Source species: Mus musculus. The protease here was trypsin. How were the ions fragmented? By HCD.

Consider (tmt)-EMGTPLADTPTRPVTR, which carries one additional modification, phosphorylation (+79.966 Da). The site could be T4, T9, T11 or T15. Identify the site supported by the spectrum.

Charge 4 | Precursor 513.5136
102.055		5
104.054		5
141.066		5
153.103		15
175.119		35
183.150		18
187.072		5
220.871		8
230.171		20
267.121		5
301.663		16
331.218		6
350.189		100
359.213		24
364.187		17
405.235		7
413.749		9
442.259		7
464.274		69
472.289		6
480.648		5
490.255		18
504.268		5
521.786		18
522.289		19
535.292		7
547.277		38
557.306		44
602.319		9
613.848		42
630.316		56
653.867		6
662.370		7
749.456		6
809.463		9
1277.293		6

y8^2 at 464.274, y10^2 at 557.306 and y11^2 at 613.848: consistent with T4, not with T9. T4, not T11, is consistent with y8^2 at 464.274, y10^2 at 557.306 and y11^2 at 613.848. T4 accounts for y8^2 at 464.274, y10^2 at 557.306 and y11^2 at 613.848, which T15 cannot do. T4 is the modified position, so the peptide reads (tmt)-EMGT(ph)PLADTPTRPVTR.

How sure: 0.99
What each peak is:
mz,ion
464.27,y8^2
630.32,b4-H3PO4
557.31,y10^2
613.85,y11^2
547.28,b3
175.12,y1
359.21,b1
230.17,cleaved tag
522.29,y9^2 13C
521.79,y9^2
490.26,b2
809.46,y7-NH3
413.75,y7^2
405.24,y7-NH3^2
662.37,y12^2
472.29,y4
653.87,y12-NH3^2
331.22,a1
104.05,imm(M)
187.07,AD internal
102.06,imm(E)